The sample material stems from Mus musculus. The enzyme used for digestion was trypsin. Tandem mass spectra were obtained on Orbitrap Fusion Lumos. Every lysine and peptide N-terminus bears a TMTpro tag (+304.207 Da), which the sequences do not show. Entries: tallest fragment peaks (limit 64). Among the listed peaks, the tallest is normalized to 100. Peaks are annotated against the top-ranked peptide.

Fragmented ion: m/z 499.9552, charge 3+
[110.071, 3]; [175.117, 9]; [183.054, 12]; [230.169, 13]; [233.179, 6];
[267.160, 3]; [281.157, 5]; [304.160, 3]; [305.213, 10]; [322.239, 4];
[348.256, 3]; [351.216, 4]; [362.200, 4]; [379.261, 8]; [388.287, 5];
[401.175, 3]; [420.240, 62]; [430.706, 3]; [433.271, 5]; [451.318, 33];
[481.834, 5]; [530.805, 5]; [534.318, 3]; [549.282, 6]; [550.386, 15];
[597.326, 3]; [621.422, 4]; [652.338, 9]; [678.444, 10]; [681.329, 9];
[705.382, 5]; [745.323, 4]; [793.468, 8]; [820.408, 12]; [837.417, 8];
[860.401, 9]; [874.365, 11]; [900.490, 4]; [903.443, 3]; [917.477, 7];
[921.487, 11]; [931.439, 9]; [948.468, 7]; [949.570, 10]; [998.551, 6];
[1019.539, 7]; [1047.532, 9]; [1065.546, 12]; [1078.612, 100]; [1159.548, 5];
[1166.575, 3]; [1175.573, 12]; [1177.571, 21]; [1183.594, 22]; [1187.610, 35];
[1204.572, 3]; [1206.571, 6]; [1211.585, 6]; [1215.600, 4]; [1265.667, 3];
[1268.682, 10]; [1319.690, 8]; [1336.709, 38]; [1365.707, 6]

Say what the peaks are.
* 451.318 = y1 +K
* 550.386 = y2 +V
* 621.422 = y3 +A
* 678.444 = y4 +G
* 793.468 = y5 +D
* 949.570 = y6 +R
* 1078.612 = y7 +E
* 420.240 = b1 +D
* 549.282 = b2 +E
* 705.382 = b3 +R
* 820.408 = b4 +D
* 948.468 = b6 +GA
* 1047.532 = b7 +V
* 530.805 = y7-H2O^2+
* 860.401 = b5-NH3
* 430.706 = b5-NH3^2+
* 931.439 = b6-NH3
* 1019.539 = a7
* 401.175 = int(ERD)
* 305.213 = whole tag

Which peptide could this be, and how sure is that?
DERDGAVK [very strong]

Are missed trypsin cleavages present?
1; cleavage was missed after R3.